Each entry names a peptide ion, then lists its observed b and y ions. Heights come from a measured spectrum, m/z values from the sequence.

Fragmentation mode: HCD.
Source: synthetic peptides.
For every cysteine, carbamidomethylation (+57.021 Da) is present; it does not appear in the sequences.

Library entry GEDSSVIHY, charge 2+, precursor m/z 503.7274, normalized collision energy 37
[182.08,20][y1] [187.07,440][b2] [302.10,70][b3] [319.14,1000][y2]
[432.22,150][y3] [531.29,40][y4] [618.32,60][y5] [705.36,50][y6]
[820.38,60][y7]

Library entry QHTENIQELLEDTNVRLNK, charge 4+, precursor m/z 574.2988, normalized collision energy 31
[147.11,150][y1] [261.16,100][y2] [266.12,80][b2] [305.63,60][b5(2+)]
[362.17,100][b6(2+)] [367.17,20][b3] [374.24,60][y3] [401.22,40][y10(3+)]
[422.75,190][y7(2+)] [426.20,100][b7(2+)] [480.27,260][y8(2+)] [490.73,130][b8(2+)]
[496.22,70][b4] [530.34,170][y4] [544.79,660][y9(2+)] [562.31,20][y14(3+)]
[601.33,1000][y10(2+)] [610.26,840][b5] [629.41,90][y5] [657.87,520][y11(2+)]
[722.39,680][y12(2+)] [723.34,360][b6] [743.45,110][y6] [786.42,150][y13(2+)]
[833.39,20][b14(2+)] [844.50,220][y7] [851.40,120][b7] [959.53,310][y8]
[980.44,160][b8] [1088.57,300][y9] [1093.53,20][b9] [1201.65,90][y10]

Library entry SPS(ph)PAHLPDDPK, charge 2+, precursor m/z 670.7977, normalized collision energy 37
[147.11,130][y1] [185.09,20][b2] [244.17,1000][y2] [352.09,20][b3]
[359.19,30][y3] [495.26,20][y9(2+)] [571.27,170][y5] [657.24,20][b6]
[684.36,50][y6] [770.32,10][b7] [821.42,40][y7] [892.45,20][y8]
[989.51,60][y9] [1097.43,20][b10]

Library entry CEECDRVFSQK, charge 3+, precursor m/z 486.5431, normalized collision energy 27
[147.11,140][y1] [275.17,40][y2] [290.08,160][b2] [362.20,70][y3]
[382.72,60][y6(2+)] [419.12,40][b3] [425.64,20][b6(2+)] [440.24,90][y7(2+)]
[509.27,90][y4] [520.25,340][y8(2+)] [548.71,50][b8(2+)] [584.77,1000][y9(2+)]
[592.23,50][b9(2+)] [608.34,20][y5] [649.30,410][y10(2+)] [656.26,20][b10(2+)]
[949.35,20][b7] [1096.42,10][b8] [1183.45,20][b9]

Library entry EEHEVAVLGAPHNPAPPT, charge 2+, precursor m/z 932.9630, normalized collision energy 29
[217.12,170][y2] [314.17,1000][y3] [385.21,10][y4] [396.15,110][b3]
[482.26,50][y5] [518.26,10][b10(2+)] [525.19,180][b4] [536.28,10][y11(2+)]
[596.30,30][y6] [624.26,150][b5] [635.31,20][b12(2+)] [692.34,80][b13(2+)]
[695.30,180][b6] [740.86,20][b14(2+)] [776.38,110][b15(2+)] [794.37,170][b7]
[803.92,20][y16(2+)] [824.91,20][b16(2+)] [830.42,100][y8] [901.45,20][y9]
[907.45,80][b8] [958.47,80][y10] [964.47,50][b9] [1035.51,100][b10]
[1071.56,60][y11] [1170.63,40][y12] [1241.66,60][y13] [1269.62,20][b12]
[1340.73,30][y14] [1383.67,50][b13] [1469.77,10][y15] [1480.72,10][b14]
[1551.76,140][b15]

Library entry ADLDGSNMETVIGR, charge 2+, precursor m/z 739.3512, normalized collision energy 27
[175.12,60][y1] [187.07,240][b2] [232.14,840][y2] [300.16,170][b3]
[345.22,550][y3] [415.18,230][b4] [444.29,240][y4] [472.20,60][b5]
[532.26,20][y10(2+)] [545.34,430][y5] [559.24,70][b6] [589.78,40][y11(2+)]
[646.32,240][y12(2+)] [673.28,50][b7] [674.38,620][y6] [703.83,20][y13(2+)]
[804.32,80][b8] [805.42,450][y7] [919.47,590][y8] [933.36,40][b9]
[1006.50,370][y9] [1034.41,30][b10] [1063.52,1000][y10] [1133.48,40][b11]
[1178.55,850][y11] [1246.56,30][b12] [1291.63,80][y12]

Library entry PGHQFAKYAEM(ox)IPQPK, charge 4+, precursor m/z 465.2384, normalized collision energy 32
[147.11,180][y1] [155.08,30][b2] [210.60,30][b4(2+)] [235.14,160][y4(2+)]
[244.17,1000][y2] [284.14,60][b5(2+)] [292.14,130][b3] [319.66,30][b6(2+)]
[372.22,20][y3] [377.19,60][b10(3+)] [383.70,20][b7(2+)] [420.20,150][b4]
[426.20,180][b11(3+)] [469.28,880][y4] [496.24,20][b13(3+)] [500.75,60][b9(2+)]
[565.27,300][b10(2+)] [567.27,70][b5] [582.36,80][y5] [638.30,130][b6]
[638.79,190][b11(2+)] [695.33,10][b12(2+)] [729.40,20][y6] [766.40,30][b7]
[929.48,10][y8]

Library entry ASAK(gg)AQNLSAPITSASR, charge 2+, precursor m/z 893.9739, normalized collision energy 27
[175.12,70][y1] [262.15,50][y2] [333.19,70][y3] [420.22,90][y4]
[472.25,320][b4] [521.27,200][y5] [543.29,280][b5] [671.35,100][b6]
[731.40,1000][y7] [779.42,180][y14(2+)] [785.39,120][b7] [802.44,380][y8]
[814.94,170][y15(2+)] [889.47,900][y9] [898.47,290][b8] [985.51,70][b9]
[1002.56,350][y10] [1056.54,250][b10] [1116.60,490][y11] [1244.66,590][y12]
[1315.70,710][y13]

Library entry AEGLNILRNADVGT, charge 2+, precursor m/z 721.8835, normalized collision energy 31
[201.09,160][b2] [258.11,420][b3] [371.19,80][b4] [485.24,120][b5]
[598.32,140][b6] [686.36,10][y13(2+)] [711.40,20][b7] [732.36,580][y7]
[845.45,1000][y8] [958.53,260][y9] [1072.57,420][y10] [1185.66,20][y11]
[1242.68,90][y12]

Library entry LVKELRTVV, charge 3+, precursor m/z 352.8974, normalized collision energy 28
[118.09,1000][y1] [213.16,381][b2] [217.15,31][y2] [370.24,361][b6(2+)]
[420.77,495][b7(2+)] [422.77,474][y7(2+)] [470.30,340][b4] [472.30,258][y8(2+)]
[474.30,113][y4] [587.39,289][y5] [716.43,887][y6] [739.48,62][b6]
[840.53,155][b7] [844.53,93][y7]